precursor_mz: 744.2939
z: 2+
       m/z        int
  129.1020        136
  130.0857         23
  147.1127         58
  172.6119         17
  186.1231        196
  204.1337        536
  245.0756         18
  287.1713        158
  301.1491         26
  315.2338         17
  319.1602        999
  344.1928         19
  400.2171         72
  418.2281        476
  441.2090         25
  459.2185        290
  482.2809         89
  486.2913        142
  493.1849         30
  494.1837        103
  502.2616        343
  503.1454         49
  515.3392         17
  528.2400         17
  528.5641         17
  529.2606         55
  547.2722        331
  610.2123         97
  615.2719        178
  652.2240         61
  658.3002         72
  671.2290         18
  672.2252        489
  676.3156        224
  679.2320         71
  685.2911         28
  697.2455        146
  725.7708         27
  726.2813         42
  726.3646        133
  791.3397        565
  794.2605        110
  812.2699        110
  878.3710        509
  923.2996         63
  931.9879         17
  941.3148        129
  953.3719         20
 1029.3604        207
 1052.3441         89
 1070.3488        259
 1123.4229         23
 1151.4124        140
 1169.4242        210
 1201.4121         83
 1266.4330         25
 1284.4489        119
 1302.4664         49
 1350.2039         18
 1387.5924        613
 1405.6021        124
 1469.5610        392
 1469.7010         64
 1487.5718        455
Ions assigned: y1 at 147.11, y2 at 204.13, y3 at 319.16, y4 at 418.23, y5 at 547.27, y6 at 676.32, y7 at 791.34, y8 at 878.37, y9 at 1029.36, y11 at 1201.41, y12 at 1302.47, b2 at 186.12, b3 at 287.17, b4 at 344.19, b5 at 459.22, b6 at 610.21, b7 at 697.25, b8 at 812.27, b9 at 941.31, b10 at 1070.35, b11 at 1169.42, b12 at 1284.45, y1-H2O at 129.10, y1-NH3 at 130.09, y3-H2O at 301.15, y4-H2O at 400.22, y5-H2O at 529.26, y6-H2O at 658.30, b5-H2O at 441.21, b7-H2O at 679.23, b8-H2O at 794.26, b9-H2O at 923.30, b10-H2O at 1052.34, b11-H2O at 1151.41, b12-H2O at 1266.43, p at 1487.57, int(DE) at 245.08
Peptide matches: {"KGTGDC(+47.98)SDEEVDGK": "90%"}
Modifications: trioxidation on C6; Calculated monoisotopic mass: 1486.5729 Da; Precursor error: +0.2 ppm; Intensity explained: 70%; Bonds covered: 12 of 13; Protein match: Myosin-9 (Myh9, Q8VDD5); Protein positions: 1937-1950; Species: Mus musculus; Measured neutral mass: 1486.573 Da; Order taken from the database: K1-G2

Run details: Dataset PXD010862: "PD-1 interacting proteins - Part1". Species sampled: Mus musculus. Sample details: material: CD4+ effector T cells; extract: Strep-Tactin affinity purification of PD-1 complexes. Protein cleavage by trypsin. Acquisition was done on Orbitrap Fusion Lumos. Fragment m/z values are singly charged equivalents where a charge could be assigned, and as recorded otherwise.